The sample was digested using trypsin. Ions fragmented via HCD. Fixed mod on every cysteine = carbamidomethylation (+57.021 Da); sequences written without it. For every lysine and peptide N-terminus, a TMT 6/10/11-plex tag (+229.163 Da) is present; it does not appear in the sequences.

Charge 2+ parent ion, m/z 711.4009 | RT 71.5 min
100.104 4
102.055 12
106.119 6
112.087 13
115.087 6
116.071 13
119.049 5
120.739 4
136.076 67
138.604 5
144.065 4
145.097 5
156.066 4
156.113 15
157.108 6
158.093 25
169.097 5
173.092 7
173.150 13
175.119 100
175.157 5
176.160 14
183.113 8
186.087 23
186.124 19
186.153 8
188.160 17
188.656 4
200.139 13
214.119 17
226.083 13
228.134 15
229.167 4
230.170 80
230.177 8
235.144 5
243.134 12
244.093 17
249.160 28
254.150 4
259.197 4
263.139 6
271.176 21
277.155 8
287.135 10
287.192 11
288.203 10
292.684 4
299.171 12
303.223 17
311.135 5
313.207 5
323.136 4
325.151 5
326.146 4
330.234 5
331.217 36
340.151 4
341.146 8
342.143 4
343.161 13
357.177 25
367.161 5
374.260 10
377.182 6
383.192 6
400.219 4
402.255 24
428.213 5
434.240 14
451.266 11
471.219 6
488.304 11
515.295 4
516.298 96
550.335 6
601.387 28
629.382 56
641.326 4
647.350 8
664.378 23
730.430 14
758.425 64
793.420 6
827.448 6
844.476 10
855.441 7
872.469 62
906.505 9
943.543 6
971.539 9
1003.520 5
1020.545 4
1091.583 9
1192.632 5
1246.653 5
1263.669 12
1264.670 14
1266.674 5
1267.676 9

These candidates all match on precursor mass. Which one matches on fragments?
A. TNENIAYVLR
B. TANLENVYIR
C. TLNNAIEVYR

Selected: B, TANLENVYIR.

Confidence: 0.99
Interpreted peaks: 175.119 y1+ | 288.203 y2+ | 451.266 y3+ | 550.335 y4+ | 664.378 y5+ | 793.420 y6+ | 906.505 y7+ | 1020.545 y8+ | 1091.583 y9+ | 331.217 b1+ | 402.255 b2+ | 516.298 b3+ | 629.382 b4+ | 758.425 b5+ | 872.469 b6+ | 971.539 b7+ | 157.108 y1-H2O+ | 158.093 y1-NH3+ | 271.176 y2-NH3+ | 434.240 y3-NH3+ | 647.350 y5-NH3+ | 1003.520 y8-NH3+ | 855.441 b6-NH3+ | 303.223 a1+ | 374.260 a2+ | 488.304 a3+ | 601.387 a4+ | 730.430 a5+ | 844.476 a6+ | 943.543 a7+ | 186.087 int(AN) | 186.124 int(NV-CO) | 200.139 int(NL-CO) | 214.119 int(NV) | 226.083 int(EN-H2O) | 228.134 int(NL) | 235.144 int(VY-CO) | 243.134 int(LE) | 244.093 int(EN) | 249.160 int(YI-CO) | 263.139 int(VY) | 277.155 int(YI) | 299.171 int(ANL) | 325.151 int(ENV-H2O) | 343.161 int(ENV) | 357.177 int(NLE) | 377.182 int(NVY) | 428.213 int(ANLE) | 471.219 int(NLEN) | 102.055 immonium E | 112.087 immonium R-NH3 | 136.076 immonium Y | 230.170 intact tag